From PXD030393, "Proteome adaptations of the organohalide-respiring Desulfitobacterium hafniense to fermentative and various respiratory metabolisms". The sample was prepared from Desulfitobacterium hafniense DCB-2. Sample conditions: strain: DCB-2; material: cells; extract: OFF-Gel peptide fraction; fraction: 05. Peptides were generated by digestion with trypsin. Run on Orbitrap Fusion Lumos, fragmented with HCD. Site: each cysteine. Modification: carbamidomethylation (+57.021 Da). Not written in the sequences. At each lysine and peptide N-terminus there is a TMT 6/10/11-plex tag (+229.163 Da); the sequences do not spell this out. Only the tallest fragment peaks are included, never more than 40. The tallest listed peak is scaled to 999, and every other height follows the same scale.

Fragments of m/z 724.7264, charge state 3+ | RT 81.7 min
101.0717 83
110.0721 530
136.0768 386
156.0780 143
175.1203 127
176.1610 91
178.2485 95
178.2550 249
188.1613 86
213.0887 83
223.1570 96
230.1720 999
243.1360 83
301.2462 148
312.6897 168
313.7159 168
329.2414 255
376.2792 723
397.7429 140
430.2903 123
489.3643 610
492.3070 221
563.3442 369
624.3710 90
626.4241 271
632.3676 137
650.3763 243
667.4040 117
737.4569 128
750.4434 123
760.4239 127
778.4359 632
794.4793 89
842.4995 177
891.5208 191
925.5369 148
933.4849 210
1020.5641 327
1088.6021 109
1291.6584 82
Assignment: VYASQIEYM[+15.9949]SEHLK
Assignment confidence: almost certain, 99%
Elemental formula: C92[13C]8H156N20[15N]2O29S
Precursor mass error: +10.8 ppm
Matched intensity: 78%
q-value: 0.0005
Observed mass: 2171.157 Da
Cleavage: one end was not made by the enzyme
Residues the ladder does not order: Y8-M9, S10-E11
Interpreted peaks: Q immonium at 101.0717, H immonium at 110.0721, Y immonium at 136.0768, cleaved tag at 230.1720, int IE at 243.1360, a1+ at 301.2462, y3++ at 313.7159, b1+ at 329.2414, y1+ at 376.2792, y2+ at 489.3643, b2+ at 492.3070, b3+ at 563.3442, y3+ at 626.4241, b4-H2O+ at 632.3676, b4+ at 650.3763, y4-H2O+ at 737.4569, a5+ at 750.4434, b5-H2O+ at 760.4239, b5+ at 778.4359, y5+ at 842.4995, b6+ at 891.5208, y6-CH4SO+ at 925.5369, b7+ at 1020.5641, y7-CH4SO+ at 1088.6021